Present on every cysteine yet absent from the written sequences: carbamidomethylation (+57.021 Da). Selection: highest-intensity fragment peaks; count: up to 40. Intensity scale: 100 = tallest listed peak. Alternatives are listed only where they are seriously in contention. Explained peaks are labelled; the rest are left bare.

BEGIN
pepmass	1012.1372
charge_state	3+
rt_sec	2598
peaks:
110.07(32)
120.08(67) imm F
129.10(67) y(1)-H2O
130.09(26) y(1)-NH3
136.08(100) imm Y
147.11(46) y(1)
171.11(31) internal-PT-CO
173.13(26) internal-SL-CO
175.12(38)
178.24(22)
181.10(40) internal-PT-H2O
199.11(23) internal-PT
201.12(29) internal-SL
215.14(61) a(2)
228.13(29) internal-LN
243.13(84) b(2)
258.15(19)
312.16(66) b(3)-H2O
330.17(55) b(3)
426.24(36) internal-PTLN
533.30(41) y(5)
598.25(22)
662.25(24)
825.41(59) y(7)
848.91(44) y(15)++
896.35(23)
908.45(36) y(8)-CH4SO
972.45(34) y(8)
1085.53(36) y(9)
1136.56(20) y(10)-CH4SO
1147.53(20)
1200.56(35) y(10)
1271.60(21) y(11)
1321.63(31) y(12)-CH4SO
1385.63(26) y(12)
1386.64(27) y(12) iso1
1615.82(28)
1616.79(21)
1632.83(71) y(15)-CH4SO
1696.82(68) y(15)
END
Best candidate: LESLSFM(ox)GEDNVPTLNADIM(ox)YESGNKK (highly likely, 90%)
Modifications: oxidation on M7 and oxidation on M20
Theoretical neutral mass: 3033.3947 Da
Error: -1.6 ppm
Precursor neutral mass: 3033.390 Da
Stretches of unproven order: L1-E2, L4-V12, P13-L15, Y21-E22, S23-K26

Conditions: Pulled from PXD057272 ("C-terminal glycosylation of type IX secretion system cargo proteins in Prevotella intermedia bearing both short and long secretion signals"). Material from Prevotella intermedia ATCC 25611 = DSM 20706 was analysed. The sample: strain: ATCC 25611; medium: brain-heart infusion and tryptic soy broth with hemin, vitamin K and cysteine; time: 24 h growth. The protease here was trypsin. The instrument used was Orbitrap Fusion Lumos.